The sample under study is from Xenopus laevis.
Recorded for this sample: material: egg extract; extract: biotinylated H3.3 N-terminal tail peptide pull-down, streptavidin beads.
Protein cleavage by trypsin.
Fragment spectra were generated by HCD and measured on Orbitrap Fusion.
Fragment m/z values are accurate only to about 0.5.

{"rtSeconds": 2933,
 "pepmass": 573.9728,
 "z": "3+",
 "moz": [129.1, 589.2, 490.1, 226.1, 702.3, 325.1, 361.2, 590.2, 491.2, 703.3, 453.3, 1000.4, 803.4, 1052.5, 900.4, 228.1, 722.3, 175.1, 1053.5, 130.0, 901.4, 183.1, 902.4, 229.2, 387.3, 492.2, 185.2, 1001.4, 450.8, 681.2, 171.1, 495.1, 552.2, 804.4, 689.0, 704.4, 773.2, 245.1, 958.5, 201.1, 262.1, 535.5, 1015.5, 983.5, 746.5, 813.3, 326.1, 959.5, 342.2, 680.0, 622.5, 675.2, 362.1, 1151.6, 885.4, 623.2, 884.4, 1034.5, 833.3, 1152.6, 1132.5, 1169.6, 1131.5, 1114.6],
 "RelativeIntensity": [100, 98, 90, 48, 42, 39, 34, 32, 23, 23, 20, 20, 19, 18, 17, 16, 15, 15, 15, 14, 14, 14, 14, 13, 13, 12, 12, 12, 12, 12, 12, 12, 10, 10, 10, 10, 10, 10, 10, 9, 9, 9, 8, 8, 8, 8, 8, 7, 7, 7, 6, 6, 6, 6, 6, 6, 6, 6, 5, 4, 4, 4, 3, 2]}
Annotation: [(175.1, "y1 +R"), (262.1, "y2 +S"), (361.2, "y3 +V"), (490.1, "y4 +E"), (589.2, "y5 +V"), (702.3, "y6 +L"), (803.4, "y7 +T"), (900.4, "y8 +P"), (450.8, "y8++"), (228.1, "b2 +KV"), (325.1, "b3 +P"), (453.3, "b4 +Q"), (552.2, "b5 +V"), (1131.5, "b10"), (773.2, "b14++"), (245.1, "y2-NH3"), (983.5, "y9-H3PO4"), (1169.6, "y11-H3PO4"), (722.3, "b7-H3PO4"), (1000.4, "b9-H2O"), (1132.5, "b11-H3PO4"), (491.2, "y4 M+1"), (590.2, "y5 M+1"), (703.3, "y6 M+1"), (804.4, "y7 M+1"), (1001.4, "b9-H2O M+1")]
Leading candidate: KVPQVST[Phospho]PTLVEVSR (prob. 0.85) or KVPQVS[Phospho]TPTLVEVSR (prob. 0.10)
These differ only in where the modification sits.
Modifications: phosphorylation on T7
Chemical formula: C72H127N20O26P
Theoretical neutral mass: 1718.8968 Da
Explained intensity: 55%
Neutral mass: 1718.897 Da